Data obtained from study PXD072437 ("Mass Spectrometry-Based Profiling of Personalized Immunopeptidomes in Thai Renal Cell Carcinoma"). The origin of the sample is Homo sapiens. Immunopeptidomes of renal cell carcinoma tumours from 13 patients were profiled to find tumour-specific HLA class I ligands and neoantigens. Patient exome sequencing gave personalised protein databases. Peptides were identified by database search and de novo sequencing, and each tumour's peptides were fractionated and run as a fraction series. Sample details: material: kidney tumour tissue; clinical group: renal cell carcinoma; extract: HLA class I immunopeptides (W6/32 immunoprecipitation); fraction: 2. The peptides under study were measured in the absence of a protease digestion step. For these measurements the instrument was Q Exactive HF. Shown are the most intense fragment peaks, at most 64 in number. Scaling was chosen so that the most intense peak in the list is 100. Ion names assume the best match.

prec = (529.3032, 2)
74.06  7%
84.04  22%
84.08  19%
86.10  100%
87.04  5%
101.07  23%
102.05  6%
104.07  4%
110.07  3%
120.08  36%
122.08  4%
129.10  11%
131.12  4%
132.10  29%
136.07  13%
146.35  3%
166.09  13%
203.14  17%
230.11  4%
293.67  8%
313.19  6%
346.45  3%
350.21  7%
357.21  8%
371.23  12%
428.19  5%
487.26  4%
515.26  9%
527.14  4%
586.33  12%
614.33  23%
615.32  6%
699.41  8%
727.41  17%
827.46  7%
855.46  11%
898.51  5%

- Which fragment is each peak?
  y1 +L at 132.10, y2 +A at 203.14, b2 +TQ at 230.11, b4 +RE at 515.26, b5 +V at 614.33, b6 +I at 727.41, b7 +Q at 855.46, y3-H2O at 313.19, a1 at 74.06, a4 at 487.26, a5 at 586.33, a6 at 699.41, E-H2O immonium at 84.04, L/I immonium at 86.10, Q immonium at 101.07, E immonium at 102.05

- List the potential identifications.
  TQREVIQAL
Confidence in the match: 99%
Runners-up: none

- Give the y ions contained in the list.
  y1 and y2.